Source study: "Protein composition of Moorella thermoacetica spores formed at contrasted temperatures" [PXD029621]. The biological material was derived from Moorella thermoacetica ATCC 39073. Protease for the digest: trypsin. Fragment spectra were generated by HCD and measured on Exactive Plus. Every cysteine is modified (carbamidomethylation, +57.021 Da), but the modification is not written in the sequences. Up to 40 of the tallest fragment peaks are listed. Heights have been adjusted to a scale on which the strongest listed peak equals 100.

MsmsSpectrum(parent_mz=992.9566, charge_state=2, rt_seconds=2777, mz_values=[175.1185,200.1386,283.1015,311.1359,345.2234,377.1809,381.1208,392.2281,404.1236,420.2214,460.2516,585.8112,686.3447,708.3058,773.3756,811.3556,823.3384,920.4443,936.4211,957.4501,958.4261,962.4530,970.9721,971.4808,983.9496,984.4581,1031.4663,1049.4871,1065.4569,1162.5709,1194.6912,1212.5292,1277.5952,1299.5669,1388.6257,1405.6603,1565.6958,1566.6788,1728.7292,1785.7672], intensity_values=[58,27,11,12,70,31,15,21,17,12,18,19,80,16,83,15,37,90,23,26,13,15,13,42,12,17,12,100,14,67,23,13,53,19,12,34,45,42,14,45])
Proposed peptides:
- AKGYCQDIEFSPEDAVR 0.99
Explained intensity: 78%
Bond coverage: 12 of 16
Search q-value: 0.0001
Measured neutral mass: 1983.899 Da
Order not shown by the fragments: A1-K2, G3-Y4, P12-E13, A15-V16
Marked peaks: y_9 at 1049.4871; y_8 at 920.4443; y_7 at 773.3756; y_6 at 686.3447; y_3 at 345.2234; y_10 at 1162.5709; y_1 at 175.1185; y_11 at 1277.5952; y_15 at 1785.7672; y_13 at 1565.6958; b_7 at 823.3384; y_12 at 1405.6603; b_2 at 200.1386; b_8 at 936.4211; a_4 at 392.2281; b_11 at 1299.5669; y_4 at 460.2516; prec-H2O++ isotope at 984.4581; internal CQD at 404.1236; b_6 at 708.3058; internal GYC at 381.1208; b_9 at 1065.4569; b_10 at 1212.5292; y_12-NH3 at 1388.6257; b_4 at 420.2214; prec-H2O++ at 983.9496; y_9-H2O at 1031.4663